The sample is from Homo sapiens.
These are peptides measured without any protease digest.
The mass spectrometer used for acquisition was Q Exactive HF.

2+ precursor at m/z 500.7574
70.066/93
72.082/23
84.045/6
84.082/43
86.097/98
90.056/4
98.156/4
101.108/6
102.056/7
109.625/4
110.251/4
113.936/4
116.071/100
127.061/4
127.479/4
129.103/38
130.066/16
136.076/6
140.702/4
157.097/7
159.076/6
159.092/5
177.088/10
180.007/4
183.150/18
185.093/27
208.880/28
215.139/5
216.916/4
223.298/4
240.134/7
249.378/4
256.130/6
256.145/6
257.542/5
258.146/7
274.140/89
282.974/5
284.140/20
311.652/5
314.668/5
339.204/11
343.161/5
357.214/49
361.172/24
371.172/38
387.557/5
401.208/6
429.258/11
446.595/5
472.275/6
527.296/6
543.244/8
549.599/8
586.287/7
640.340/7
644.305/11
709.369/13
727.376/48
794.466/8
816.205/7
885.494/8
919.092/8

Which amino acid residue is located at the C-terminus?
A (alanine).

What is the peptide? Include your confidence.
KEVPWSPSA, 0.99

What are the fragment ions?
imm. P = 70.066, y3 = 274.140, b3 = 357.214, b6 = 727.376, imm. K-NH3 = 84.082, internal PWS = 371.172, internal SP = 185.093, y4 = 361.172, imm. V = 72.082, internal PW = 284.140, b6-H2O = 709.369, y6 = 644.305, b3-H2O = 339.204, y2 = 177.088, imm. E = 102.056, b5 = 640.340, internal SP-CO = 157.097, b2 = 258.146, b2-H2O = 240.134, a1 = 101.108, y2-H2O = 159.076, internal PW-CO = 256.145, imm. E-H2O = 84.045, y3-H2O = 256.130, y4-H2O = 343.161, imm. W = 159.092, y1 = 90.056

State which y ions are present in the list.
y1, y2, y3, y4 and y6.

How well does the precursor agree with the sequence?
Calculated m/z 500.7585 implies an error of -2.3 ppm.

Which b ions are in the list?
b2, b3, b5 and b6.

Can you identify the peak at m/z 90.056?
The identity of the m/z 90.056 peak is y1: the last residue (A), charge 1+.